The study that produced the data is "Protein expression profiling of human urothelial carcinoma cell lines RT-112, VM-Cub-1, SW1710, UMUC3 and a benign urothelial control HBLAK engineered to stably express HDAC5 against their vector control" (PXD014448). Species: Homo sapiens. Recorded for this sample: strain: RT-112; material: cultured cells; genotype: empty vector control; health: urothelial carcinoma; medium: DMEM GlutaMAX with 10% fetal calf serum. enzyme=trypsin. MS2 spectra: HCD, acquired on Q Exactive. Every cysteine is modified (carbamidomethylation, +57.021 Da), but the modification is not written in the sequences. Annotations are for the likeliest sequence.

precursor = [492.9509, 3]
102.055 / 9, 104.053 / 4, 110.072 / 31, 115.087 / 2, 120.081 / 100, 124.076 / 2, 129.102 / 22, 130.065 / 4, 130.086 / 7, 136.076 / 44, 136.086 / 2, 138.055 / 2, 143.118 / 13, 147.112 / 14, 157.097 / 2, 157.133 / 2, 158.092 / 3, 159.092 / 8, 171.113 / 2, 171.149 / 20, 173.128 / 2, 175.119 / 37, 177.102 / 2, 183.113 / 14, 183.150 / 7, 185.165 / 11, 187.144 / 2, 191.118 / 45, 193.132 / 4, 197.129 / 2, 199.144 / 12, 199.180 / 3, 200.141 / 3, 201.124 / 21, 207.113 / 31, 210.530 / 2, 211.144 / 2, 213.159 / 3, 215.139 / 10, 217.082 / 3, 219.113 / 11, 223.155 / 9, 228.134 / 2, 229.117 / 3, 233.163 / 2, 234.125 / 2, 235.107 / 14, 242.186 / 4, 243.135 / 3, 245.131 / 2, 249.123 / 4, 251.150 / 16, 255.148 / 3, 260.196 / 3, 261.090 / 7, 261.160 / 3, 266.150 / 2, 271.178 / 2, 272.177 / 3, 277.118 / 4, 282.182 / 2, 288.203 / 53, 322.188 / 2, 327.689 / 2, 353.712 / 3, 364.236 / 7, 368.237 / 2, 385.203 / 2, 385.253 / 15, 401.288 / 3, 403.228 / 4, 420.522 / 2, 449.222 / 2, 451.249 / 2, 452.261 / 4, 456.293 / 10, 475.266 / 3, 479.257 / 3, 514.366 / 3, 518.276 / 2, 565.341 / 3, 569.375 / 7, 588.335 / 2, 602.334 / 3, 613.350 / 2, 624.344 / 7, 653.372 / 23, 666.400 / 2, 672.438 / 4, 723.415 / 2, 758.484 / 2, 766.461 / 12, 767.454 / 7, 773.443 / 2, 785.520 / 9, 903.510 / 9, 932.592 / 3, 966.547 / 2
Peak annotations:
  120.081 immonium F
  288.203 y2+
  191.118 a2+
  175.119 y1+
  110.072 immonium H
  653.372 y5+
  201.124 int LD-CO
  251.150 int LH
  766.461 y6+
  219.113 b2+
  215.139 int EL-CO
  102.055 immonium E
  223.155 int LH-CO
  903.510 y7+
  364.236 int LLH
  277.118 int FE
  403.228 y3+
  452.261 y7++
  249.123 int FE-CO
  229.117 int LD
  158.092 y1-NH3+
  565.341 y9++
  243.135 int EL
  271.178 y2-NH3+
Suggested sequence: AFELLHLHLDLR
Est. probability: 99%
Mods: none
Theoretical neutral mass: 1475.8249 Da
Intensity explained: 51%
Cleavages seen: 8 of 11
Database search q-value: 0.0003
Measured neutral mass: 1475.831 Da